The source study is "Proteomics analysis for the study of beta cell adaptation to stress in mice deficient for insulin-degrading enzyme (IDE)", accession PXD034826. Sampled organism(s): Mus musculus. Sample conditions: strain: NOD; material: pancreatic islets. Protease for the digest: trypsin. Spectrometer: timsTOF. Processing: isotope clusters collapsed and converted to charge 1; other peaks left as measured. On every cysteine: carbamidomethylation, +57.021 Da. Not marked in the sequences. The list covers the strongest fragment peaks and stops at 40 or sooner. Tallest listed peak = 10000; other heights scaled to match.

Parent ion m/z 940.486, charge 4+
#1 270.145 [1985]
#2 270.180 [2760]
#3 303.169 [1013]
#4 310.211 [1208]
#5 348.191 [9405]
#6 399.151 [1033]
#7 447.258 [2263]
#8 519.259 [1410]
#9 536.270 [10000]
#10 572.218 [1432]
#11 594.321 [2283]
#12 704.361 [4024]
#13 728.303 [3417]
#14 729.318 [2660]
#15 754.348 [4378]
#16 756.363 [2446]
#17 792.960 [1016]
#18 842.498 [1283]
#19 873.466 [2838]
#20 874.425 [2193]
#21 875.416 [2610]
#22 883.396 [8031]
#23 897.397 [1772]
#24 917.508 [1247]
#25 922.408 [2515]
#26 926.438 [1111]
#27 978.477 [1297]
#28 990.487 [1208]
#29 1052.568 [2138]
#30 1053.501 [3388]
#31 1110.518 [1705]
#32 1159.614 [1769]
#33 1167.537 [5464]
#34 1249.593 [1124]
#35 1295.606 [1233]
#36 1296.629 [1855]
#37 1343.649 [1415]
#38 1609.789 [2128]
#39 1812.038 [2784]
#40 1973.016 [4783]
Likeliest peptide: none found